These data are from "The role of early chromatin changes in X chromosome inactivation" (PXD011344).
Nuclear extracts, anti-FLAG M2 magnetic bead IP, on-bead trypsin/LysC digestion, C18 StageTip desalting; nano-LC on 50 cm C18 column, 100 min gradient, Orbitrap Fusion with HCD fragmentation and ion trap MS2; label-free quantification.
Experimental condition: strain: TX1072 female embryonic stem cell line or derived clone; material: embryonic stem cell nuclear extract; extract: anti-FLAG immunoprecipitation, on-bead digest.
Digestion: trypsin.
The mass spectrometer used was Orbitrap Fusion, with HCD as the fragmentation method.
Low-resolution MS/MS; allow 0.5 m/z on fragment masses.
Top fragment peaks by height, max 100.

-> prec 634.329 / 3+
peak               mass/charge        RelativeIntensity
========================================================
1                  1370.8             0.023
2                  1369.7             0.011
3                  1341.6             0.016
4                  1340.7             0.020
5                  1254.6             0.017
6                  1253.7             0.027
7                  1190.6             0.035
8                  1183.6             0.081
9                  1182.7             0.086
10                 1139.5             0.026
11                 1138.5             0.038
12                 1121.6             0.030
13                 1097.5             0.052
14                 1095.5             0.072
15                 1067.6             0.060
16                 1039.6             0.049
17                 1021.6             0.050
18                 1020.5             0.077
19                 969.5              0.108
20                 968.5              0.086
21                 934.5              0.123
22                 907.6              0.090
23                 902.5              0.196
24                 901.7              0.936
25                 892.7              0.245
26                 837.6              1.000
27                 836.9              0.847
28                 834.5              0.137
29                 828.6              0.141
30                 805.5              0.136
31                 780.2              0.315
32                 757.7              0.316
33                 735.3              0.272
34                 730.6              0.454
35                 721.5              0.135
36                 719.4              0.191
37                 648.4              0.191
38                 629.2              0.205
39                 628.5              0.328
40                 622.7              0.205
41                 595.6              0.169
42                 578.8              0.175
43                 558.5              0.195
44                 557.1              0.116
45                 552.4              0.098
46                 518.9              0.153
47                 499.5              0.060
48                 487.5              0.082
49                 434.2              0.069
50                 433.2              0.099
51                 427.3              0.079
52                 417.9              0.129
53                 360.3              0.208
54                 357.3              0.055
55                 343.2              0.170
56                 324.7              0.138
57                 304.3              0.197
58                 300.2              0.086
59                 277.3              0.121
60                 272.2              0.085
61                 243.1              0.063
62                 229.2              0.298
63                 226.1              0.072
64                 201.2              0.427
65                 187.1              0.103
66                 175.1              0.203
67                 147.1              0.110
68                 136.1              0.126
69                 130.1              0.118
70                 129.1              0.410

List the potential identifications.
VENVLRGLGEDASKEER (almost certain, 99%)

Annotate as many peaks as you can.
[(175.1, "y_1+"), (304.3, "y_2+"), (433.2, "y_3+"), (648.4, "y_5+"), (324.7, "y_5++"), (719.4, "y_6+"), (360.3, "y_6++"), (834.5, "y_7+"), (417.9, "y_7++"), (1020.5, "y_9+"), (1190.6, "y_11+"), (730.6, "y_13++"), (487.5, "y_13+++"), (780.2, "y_14++"), (836.9, "y_15++"), (901.7, "y_16++"), (229.2, "b_2+"), (343.2, "b_3+"), (1067.6, "b_10+"), (1182.7, "b_11+"), (1253.7, "b_12+"), (1340.7, "b_13+"), (735.3, "b_14++"), (721.5, "y_13-H2O++"), (892.7, "y_16-H2O++"), (201.2, "a_2+"), (1039.6, "a_10+"), (558.5, "y_15+++ or y_10-H2O++"), (628.5, "precursor-H2O+++"), (1021.6, "y_9+ isotope"), (1254.6, "b_12+ isotope"), (1341.6, "b_13+ isotope")]

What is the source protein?
Protein Shroom3 (Shroom3, Q9QXN0), residues 1848 to 1864.

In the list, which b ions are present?
b2, b3, b10, b11, b12, b13 and b14.

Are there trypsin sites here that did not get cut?
The enzyme failed to cut after R6 and K14, giving a count of 2.

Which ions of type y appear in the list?
y1, y2, y3, y5, y6, y7, y9, y11, y13, y14, y15 and y16.